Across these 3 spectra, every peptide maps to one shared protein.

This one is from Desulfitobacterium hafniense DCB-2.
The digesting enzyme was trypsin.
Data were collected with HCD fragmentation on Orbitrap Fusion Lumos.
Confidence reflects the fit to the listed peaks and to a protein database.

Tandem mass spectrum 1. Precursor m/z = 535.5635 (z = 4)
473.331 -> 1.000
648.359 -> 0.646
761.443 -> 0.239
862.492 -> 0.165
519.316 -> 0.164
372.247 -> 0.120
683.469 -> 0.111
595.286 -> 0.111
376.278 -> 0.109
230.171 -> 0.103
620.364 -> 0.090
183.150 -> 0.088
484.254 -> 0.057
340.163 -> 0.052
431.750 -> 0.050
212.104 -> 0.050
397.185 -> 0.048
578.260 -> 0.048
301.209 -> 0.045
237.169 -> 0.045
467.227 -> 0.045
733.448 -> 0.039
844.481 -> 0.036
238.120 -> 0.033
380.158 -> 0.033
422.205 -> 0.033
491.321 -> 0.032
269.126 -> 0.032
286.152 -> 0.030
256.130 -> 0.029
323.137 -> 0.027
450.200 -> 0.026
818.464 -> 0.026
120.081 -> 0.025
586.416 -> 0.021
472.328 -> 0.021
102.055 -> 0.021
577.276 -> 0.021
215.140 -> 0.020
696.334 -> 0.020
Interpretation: [TMT6plex]-AAFEITPTGPNQPIPK[TMT6plex]
Estimated probability: 99%
Fragment assignments: y2 = 473.331 | b4 = 648.359 | b5 = 761.443 | b6 = 862.492 | b3 = 519.316 | b2 = 372.247 | y4 = 683.469 | PTGPNQ internal = 595.286 | y1 = 376.278 | cleaved tag = 230.171 | a4 = 620.364 | PNQ internal = 340.163 | PN internal = 212.104 | GPNQ internal = 397.185 | b1 = 301.209 | y2^2 = 237.169 | PTGPN internal = 467.227 | a5 = 733.448 | b6-18 = 844.481 | PTG-18 internal = 238.120 | a3 = 491.321 | GPN internal = 269.126 | PTG internal = 256.130 | imm. F = 120.081 | y3 = 586.416 | imm. E = 102.055 | IT internal = 215.140

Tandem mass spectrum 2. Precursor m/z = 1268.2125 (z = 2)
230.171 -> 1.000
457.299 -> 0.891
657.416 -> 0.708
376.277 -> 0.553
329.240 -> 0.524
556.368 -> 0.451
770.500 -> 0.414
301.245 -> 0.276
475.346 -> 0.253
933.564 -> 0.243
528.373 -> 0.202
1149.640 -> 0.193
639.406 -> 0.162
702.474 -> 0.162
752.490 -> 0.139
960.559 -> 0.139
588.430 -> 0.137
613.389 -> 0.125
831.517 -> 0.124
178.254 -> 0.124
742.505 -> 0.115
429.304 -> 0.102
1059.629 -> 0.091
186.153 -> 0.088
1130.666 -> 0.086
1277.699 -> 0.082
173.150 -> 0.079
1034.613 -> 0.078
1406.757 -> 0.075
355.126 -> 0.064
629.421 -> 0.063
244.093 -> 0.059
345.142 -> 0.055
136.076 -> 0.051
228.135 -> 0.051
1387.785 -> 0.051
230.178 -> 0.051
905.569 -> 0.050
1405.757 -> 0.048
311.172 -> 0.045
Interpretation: [TMT6plex]-VQVTIYTDQQAVEENLVK[TMT6plex]
Estimated probability: 99%
Fragment assignments: cleaved tag = 230.171 | b2 = 457.299 | b4 = 657.416 | y1 = 376.277 | b1 = 329.240 | b3 = 556.368 | b5 = 770.500 | a1 = 301.245 | y2 = 475.346 | b6 = 933.564 | a3 = 528.373 | b8 = 1149.640 | b4-18 = 639.406 | y4 = 702.474 | b5-18 = 752.490 | y6 = 960.559 | y3 = 588.430 | y5 = 831.517 | a5 = 742.505 | a2 = 429.304 | y7 = 1059.629 | y8 = 1130.666 | b9 = 1277.699 | b7 = 1034.613 | b10 iso1 = 1406.757 | a4 = 629.421 | DQ internal = 244.093 | TDQ internal = 345.142 | imm. Y = 136.076 | QV internal = 228.135 | a6 = 905.569 | b10 = 1405.757

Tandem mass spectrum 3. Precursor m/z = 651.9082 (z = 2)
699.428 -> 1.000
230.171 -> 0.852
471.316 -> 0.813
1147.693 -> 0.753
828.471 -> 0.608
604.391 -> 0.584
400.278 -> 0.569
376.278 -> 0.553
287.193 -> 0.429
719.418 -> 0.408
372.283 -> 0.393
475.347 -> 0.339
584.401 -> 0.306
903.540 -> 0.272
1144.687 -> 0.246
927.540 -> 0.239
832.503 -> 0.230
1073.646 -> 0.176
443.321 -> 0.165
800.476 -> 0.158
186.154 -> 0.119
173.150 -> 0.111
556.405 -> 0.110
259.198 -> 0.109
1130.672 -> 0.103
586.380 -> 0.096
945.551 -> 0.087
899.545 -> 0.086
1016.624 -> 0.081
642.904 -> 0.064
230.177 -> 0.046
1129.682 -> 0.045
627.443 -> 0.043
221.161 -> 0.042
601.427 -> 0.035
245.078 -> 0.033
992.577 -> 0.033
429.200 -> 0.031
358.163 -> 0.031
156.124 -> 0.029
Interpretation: [TMT6plex]-GLAIDEVK[TMT6plex]
Estimated probability: 99%
Fragment assignments: b5 = 699.428 | cleaved tag = 230.171 | b3 = 471.316 | b6 = 828.471 | y3 = 604.391 | b2 = 400.278 | y1 = 376.278 | b1 = 287.193 | y4 = 719.418 | a2 = 372.283 | y2 = 475.347 | b4 = 584.401 | y6 = 903.540 | b7 = 927.540 | y5 = 832.503 | a3 = 443.321 | a6 = 800.476 | a4 = 556.405 | a1 = 259.198 | y3-18 = 586.380 | a7 = 899.545 | y7 = 1016.624 | precursor-18^2 = 642.904 | DE internal = 245.078 | AIDE internal = 429.200 | IDE internal = 358.163

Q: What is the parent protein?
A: CO-methylating acetyl-CoA synthase (Dhaf_2797, B8FXA2).

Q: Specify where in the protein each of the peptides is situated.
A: VQVTIYTDQQAVEENLVK (460-477), AAFEITPTGPNQPIPK (535-550), GLAIDEVK (551-558).

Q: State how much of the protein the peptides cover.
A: 42 of 726 amino acid residues (6%).